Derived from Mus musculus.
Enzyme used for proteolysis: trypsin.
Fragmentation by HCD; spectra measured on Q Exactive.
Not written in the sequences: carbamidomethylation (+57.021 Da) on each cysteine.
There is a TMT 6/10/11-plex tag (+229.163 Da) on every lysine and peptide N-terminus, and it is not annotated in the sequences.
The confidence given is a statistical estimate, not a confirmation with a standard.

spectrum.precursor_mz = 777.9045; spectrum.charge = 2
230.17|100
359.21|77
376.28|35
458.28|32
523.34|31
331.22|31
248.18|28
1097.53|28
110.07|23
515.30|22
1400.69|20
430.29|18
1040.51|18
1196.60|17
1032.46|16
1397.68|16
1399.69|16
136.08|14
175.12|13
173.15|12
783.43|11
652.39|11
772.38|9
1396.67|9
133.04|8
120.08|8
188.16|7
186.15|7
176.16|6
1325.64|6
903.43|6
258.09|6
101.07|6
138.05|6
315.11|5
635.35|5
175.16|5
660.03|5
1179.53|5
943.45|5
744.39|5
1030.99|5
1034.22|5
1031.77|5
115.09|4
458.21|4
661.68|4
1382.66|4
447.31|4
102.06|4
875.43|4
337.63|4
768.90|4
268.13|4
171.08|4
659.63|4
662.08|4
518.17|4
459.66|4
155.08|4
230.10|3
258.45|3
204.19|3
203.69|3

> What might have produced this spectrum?
EVGPCMEFK (0.99)

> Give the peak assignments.
imm(E) at 102.06, imm(F) at 120.08, imm(C(cam)) at 133.04, GP internal at 155.08, PC-CO internal at 230.10, tag ion at 230.17, PC internal at 258.09, GPC internal at 315.11, a1 at 331.22, b1 at 359.21, y1 at 376.28, a2 at 430.29, b2 at 458.28, b3 at 515.30, PCME internal at 518.17, y2 at 523.34, y3-NH3 at 635.35, y3 at 652.39, a5 at 744.39, precursor-H2O^2 at 768.90, b5 at 772.38, y4 at 783.43, a6 at 875.43, b6 at 903.43, y5 at 943.45, b7 at 1032.46, y6 at 1040.51, y7 at 1097.53, b8 at 1179.53, y8 at 1196.60